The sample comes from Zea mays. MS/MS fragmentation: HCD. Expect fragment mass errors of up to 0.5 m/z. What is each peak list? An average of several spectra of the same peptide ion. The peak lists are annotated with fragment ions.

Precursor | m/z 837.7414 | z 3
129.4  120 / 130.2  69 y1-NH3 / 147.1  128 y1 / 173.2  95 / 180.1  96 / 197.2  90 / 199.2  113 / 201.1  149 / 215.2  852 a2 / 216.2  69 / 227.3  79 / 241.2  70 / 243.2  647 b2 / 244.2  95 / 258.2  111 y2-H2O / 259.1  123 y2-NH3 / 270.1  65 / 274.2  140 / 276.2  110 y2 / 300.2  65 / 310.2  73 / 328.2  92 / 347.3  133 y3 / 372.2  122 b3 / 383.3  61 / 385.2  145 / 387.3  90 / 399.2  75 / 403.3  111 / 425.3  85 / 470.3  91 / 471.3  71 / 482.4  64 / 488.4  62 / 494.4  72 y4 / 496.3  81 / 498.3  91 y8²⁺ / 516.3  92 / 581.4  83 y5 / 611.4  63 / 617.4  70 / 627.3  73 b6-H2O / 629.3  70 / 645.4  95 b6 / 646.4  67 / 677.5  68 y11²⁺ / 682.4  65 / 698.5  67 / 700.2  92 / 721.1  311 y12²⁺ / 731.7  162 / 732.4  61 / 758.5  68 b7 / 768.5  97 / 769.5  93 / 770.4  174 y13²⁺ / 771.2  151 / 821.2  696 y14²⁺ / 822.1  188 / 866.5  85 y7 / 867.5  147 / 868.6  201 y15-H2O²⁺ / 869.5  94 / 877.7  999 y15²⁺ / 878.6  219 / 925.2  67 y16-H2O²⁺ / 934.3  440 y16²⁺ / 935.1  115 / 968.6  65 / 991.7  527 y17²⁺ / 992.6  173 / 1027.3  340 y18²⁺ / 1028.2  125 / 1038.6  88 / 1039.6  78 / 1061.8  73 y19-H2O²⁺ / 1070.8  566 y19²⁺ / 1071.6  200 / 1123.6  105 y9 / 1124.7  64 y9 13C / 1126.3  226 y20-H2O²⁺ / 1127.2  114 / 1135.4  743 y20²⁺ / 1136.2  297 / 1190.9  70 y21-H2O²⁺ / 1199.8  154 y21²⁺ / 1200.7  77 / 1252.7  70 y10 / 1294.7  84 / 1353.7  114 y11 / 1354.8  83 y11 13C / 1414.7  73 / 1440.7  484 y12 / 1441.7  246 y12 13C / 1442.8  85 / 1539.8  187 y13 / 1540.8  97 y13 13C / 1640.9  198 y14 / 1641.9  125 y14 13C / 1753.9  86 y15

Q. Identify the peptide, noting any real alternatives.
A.
1) LEESADILTVSTEQERESFAEK (0.99)

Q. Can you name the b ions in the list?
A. b2, b3, b6 and b7.

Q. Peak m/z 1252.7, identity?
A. m/z 1252.7 corresponds to y10, i.e. the last 10 residues (EQERESFAEK), charge 1+.